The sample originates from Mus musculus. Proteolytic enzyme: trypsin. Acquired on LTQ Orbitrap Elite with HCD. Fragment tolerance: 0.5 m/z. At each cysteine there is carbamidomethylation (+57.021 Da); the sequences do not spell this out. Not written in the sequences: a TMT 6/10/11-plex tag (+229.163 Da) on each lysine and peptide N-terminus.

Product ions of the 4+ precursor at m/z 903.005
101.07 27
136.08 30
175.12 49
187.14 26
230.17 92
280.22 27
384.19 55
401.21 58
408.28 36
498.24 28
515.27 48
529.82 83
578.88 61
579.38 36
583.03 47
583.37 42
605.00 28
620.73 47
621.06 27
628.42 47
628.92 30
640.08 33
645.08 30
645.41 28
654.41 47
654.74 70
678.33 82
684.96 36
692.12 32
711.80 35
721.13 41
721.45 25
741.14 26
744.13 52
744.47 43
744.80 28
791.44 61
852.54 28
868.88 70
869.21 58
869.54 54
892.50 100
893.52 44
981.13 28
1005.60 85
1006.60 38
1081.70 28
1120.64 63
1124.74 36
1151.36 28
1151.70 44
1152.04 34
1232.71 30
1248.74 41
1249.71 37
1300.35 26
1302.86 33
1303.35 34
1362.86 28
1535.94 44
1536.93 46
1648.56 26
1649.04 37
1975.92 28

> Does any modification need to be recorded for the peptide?
No.

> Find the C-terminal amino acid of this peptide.
Arginine, R.

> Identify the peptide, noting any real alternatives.
KVEQDTETKITISSLQDLTLYNPER [confident, 99%]

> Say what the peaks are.
136.08,Y immonium
175.12,y1
401.21,y3
408.28,b3++
498.24,y4-NH3
515.27,y4
529.82,b5++
645.08,b7++
678.33,y5
692.12,b12+++
721.13,b13+++
741.14,y17+++
791.44,y6
868.88,b17+++
892.50,y7
893.52,y7 13C
981.13,b11++
1005.60,y8
1006.60,y8 13C
1120.64,y9
1124.74,b14++
1248.74,y10
1249.71,y10 13C
1302.86,b17++
1535.94,y13
1536.93,y13 13C

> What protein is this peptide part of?
Insulin-like growth factor 2 mRNA-binding protein 1 (Igf2bp1, O88477), residues 301 to 325.